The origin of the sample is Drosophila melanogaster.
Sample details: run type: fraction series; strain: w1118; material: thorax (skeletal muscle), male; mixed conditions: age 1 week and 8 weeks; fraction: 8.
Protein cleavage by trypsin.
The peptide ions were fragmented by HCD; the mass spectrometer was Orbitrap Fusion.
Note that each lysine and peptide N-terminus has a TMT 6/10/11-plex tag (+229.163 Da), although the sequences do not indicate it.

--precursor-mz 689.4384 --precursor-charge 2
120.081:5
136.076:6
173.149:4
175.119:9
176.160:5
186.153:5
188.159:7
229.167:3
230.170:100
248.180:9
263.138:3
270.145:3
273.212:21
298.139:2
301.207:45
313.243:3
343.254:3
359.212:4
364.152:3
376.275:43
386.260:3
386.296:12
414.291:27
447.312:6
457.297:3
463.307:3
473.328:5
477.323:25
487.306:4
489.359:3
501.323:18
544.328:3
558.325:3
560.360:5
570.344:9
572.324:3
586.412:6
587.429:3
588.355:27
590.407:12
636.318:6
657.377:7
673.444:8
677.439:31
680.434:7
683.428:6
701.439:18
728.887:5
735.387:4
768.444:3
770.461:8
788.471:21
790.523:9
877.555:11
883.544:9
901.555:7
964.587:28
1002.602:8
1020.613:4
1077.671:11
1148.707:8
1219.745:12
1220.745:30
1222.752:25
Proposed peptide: AISSISLTK
Confidence in the match: 99%
Formula: C56[13C]8H114N12[15N]2O18 | Calculated monoisotopic mass: 1376.8645 Da | Precursor mass error: -1.6 ppm | Matched intensity: 71% | Bond coverage: 8 of 8 | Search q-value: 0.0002 | Source protein: RH42690p (Dmel\CG3198, Q9W3X8) | Protein's organism: Drosophila melanogaster | Observed mass: 1376.862 Da | Stretches of unproven order: none
Peaks accounted for: 376.275 [y1] | 477.323 [y2] | 590.407 [y3] | 677.439 [y4] | 790.523 [y5] | 877.555 [y6] | 964.587 [y7] | 1077.671 [y8] | 301.207 [b1] | 414.291 [b2] | 501.323 [b3] | 588.355 [b4] | 701.439 [b5] | 788.471 [b6] | 901.555 [b7] | 1002.602 [b8] | 570.344 [b4-H2O] | 683.428 [b5-H2O] | 770.461 [b6-H2O] | 883.544 [b7-H2O] | 273.212 [a1] | 386.296 [a2] | 473.328 [a3] | 560.360 [a4] | 673.444 [a5] | 680.434 [precursor-H2O 2+] | 230.170 [intact tag]